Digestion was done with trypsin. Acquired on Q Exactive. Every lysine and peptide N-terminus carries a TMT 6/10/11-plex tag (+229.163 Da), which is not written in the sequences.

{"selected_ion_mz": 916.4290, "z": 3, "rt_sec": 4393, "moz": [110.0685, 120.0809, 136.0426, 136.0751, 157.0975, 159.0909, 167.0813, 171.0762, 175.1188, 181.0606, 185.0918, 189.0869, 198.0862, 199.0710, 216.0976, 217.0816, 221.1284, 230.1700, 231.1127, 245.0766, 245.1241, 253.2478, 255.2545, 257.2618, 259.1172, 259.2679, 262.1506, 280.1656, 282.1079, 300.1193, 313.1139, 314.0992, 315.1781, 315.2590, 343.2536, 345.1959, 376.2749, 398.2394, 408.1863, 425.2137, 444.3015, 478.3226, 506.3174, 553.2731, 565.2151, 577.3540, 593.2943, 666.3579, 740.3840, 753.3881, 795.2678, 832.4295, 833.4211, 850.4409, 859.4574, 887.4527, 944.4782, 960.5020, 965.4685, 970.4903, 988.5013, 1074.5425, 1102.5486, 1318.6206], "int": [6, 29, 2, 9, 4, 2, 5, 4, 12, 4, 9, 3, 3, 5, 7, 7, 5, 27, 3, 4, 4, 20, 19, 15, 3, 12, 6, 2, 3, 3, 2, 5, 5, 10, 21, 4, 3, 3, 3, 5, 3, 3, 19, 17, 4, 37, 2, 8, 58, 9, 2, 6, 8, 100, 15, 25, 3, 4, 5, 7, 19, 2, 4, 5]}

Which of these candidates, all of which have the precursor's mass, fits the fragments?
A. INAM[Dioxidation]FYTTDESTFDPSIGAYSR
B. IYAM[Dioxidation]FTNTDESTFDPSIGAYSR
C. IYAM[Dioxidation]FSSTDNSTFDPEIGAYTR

IYAM[Dioxidation]FTNTDESTFDPSIGAYSR, option B. In terms of matched b and y ions, the counts are 11 for A, 16 for B and 6 for C.

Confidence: 0.90
Identified fragments:
175.1188: y1
262.1506: y2
425.2137: y3
553.2731: y5
666.3579: y6
753.3881: y7
850.4409: y8
965.4685: y9
343.2536: b1
506.3174: b2
577.3540: b3
740.3840: b4
887.4527: b5
988.5013: b6
1102.5486: b7
1318.6206: b9
245.1241: y2-NH3
408.1863: y3-NH3
832.4295: y8-H2O
833.4211: y8-NH3
970.4903: b6-H2O
315.2590: a1
478.3226: a2
859.4574: a5
960.5020: a6
1074.5425: a7
157.0975: PS-CO internal
167.0813: PS-H2O internal
171.0762: ST-H2O internal
185.0918: PS internal
189.0869: ST internal
198.0862: TN-H2O internal
199.0710: TD-H2O internal
216.0976: TN internal
217.0816: TD internal
245.0766: DE internal
282.1079: DPS-H2O internal
300.1193: DPS internal
120.0809: Imm-F
136.0751: Imm-Y
230.1700: whole tag